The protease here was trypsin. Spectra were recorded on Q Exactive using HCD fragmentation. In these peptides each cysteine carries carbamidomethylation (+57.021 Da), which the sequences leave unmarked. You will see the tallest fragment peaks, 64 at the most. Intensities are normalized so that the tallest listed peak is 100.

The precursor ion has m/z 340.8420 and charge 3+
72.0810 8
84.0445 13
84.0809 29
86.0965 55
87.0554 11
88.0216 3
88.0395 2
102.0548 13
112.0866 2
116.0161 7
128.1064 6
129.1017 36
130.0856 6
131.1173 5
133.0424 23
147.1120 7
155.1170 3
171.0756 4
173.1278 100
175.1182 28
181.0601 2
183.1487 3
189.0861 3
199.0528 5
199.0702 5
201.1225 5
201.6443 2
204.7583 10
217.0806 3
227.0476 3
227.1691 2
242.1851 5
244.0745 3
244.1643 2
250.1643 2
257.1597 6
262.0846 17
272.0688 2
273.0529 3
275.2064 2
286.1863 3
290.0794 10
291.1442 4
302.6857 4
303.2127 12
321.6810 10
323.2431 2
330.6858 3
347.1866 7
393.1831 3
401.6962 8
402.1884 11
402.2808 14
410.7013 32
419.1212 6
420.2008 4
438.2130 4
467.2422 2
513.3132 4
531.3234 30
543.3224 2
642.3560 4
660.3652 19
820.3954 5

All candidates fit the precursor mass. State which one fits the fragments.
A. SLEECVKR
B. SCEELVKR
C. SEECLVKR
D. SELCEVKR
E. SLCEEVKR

E, which is SLCEEVKR. How many b and y ions does each candidate match? 8 for A, 5 for B, 6 for C, 7 for D and 11 for E.

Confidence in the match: 99%
Fragment ions: a2 = 173.1278, L/I immonium = 86.0965, y6(2+) = 410.7013, y4 = 531.3234, K-NH3 immonium = 84.0809, y1 = 175.1182, C(cam) immonium = 133.0424, y5 = 660.3652, int(CE-CO) = 262.0846, y3 = 402.2808, E immonium = 102.0548, E-H2O immonium = 84.0445, y2 = 303.2127, y6-NH3(2+) = 402.1884, y5-H2O(2+) = 321.6810, int(CE) = 290.0794, y6-H2O(2+) = 401.6962, V immonium = 72.0810, int(CEE) = 419.1212, y4-H2O(2+) = 257.1597, b2 = 201.1225, y6 = 820.3954, y4-H2O = 513.3132, y5-H2O = 642.3560, y2-NH3 = 286.1863, y5(2+) = 330.6858, y3(2+) = 201.6443, R-NH3 immonium = 112.0866, int(CE-H2O) = 272.0688, y7(2+) = 467.2422